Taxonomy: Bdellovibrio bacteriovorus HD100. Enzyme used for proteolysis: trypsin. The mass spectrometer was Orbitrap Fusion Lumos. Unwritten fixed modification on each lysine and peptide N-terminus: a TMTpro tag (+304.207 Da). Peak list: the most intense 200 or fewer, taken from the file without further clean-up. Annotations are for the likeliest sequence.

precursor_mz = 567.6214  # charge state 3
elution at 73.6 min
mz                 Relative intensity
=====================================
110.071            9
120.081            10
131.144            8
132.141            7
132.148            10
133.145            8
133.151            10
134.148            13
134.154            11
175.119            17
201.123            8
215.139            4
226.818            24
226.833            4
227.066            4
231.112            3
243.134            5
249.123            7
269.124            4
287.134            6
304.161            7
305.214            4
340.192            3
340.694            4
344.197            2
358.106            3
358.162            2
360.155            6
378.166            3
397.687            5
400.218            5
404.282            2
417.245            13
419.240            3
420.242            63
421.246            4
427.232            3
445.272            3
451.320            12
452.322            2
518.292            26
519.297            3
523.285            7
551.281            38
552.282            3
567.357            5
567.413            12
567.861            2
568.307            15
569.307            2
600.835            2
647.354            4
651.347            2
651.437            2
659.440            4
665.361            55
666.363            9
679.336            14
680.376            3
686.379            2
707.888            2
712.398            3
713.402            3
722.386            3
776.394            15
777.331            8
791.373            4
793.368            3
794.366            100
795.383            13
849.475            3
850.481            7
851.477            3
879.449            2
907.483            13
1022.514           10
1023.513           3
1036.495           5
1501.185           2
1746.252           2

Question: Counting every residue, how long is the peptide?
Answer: A total of 11 residues.

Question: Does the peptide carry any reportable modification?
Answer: No, nothing to report.

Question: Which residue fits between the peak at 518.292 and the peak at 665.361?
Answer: Gap 147.069: phenylalanine (F), residue mass 147.068.

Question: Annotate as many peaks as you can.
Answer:
| m/z | ion |
|---|---|
| 175.119 | y1 +R |
| 304.161 | y2 +E |
| 417.245 | y3 +I |
| 518.292 | y4 +T |
| 665.361 | y5 +F |
| 907.483 | y7 +IE |
| 1022.514 | y8 +D |
| 420.242 | b1 +D |
| 551.281 | b2 +M |
| 679.336 | b3 +Q |
| 794.366 | b4 +D |
| 1036.495 | b6 +IE |
| 287.134 | y2-NH3 |
| 400.218 | y3-NH3 |
| 647.354 | y5-H2O |
| 776.394 | y6-H2O |
| 523.285 | a2 |
| 651.347 | a3 |
| 215.139 | int(TI) |
| 231.112 | int(FT-H2O) |
| 243.134 | int(IE) |
| 249.123 | int(FT) |
| 358.162 | int(DIE) |
| 360.155 | int(EFT-H2O) |
| 378.166 | int(EFT) |
| 120.081 | F immonium |
| 305.214 | intact tag |
| 131.144 | tag reporter |
| 132.141 | tag reporter |
| 132.148 | tag reporter |
| 133.145 | tag reporter |
| 133.151 | tag reporter |
| 134.148 | tag reporter |
| 134.154 | tag reporter |
| 421.246 | b1+i |
| 519.297 | y4+i |
| 552.282 | b2+i |
| 666.363 | y5+i |
| 1023.513 | y8+i |

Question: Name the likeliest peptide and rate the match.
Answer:
- DMQDIEFTIER | 0.99

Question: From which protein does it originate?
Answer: Pyruvate, phosphate dikinase (ppdK, Q6MNT6), residues 347 to 357.

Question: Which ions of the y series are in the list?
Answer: y1, y2, y3, y4, y5, y7 and y8.

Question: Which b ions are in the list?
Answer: b1, b2, b3, b4 and b6.